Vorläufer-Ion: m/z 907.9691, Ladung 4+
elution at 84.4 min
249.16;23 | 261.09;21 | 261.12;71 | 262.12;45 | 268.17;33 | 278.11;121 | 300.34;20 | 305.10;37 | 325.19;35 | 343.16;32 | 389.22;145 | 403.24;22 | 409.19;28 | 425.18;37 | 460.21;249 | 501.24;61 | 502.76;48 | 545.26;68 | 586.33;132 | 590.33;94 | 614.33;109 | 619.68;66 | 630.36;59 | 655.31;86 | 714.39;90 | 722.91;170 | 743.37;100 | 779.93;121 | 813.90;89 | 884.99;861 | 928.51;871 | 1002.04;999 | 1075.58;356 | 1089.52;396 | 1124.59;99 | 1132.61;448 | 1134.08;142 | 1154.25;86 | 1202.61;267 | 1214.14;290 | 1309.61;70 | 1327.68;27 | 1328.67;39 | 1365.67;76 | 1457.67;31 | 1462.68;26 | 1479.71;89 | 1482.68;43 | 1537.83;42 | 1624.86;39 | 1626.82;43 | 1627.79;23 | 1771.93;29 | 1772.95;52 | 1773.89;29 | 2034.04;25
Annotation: 501.24: y5 | 614.33: y6 | 743.37: y7 | 722.91: y13²⁺ | 779.93: y14²⁺ | 884.99: y16²⁺ | 590.33: y16³⁺ | 928.51: y17²⁺ | 1002.04: y18²⁺ | 1075.58: y19²⁺ | 1132.61: y20²⁺ | 1214.14: y21²⁺ | 268.17: b3 | 630.36: b6 | 1089.52: b10 | 545.26: b10²⁺ | 1202.61: b11 | 1365.67: b12 | 1479.71: b13 | 813.90: b14²⁺ | 1462.68: b13-NH3 | 261.12: internal PY | 262.12: internal NF | 278.11: internal YN | 325.19: internal PLN | 343.16: internal NDI | 389.22: internal PYK | 409.19: internal NFF | 425.18: internal YNF
Candidate sequences:
1. GLPYKATENDIYNFFSPLNPVRVHIEIGPDGR (prob. 0.90)
PTMs: none
Molecular formula: C166H250N44O48
Calculated monoisotopic mass: 3627.8474 Da
Mass error: -0.0 ppm
Bond coverage: 14 of 31
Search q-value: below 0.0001
Protein match: Heterogeneous nuclear ribonucleoprotein F (Hnrnpf, Q9Z2X1)
Position in protein: 295-326
Species: Mus musculus

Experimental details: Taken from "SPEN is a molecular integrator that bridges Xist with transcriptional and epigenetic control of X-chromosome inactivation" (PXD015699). Organism of origin: Mus musculus. Conditions of this sample: material: nuclear extract; extract: GFP-trap immunoprecipitate. Enzyme: trypsin. Fragmentation: HCD; instrument: Q Exactive HF-X.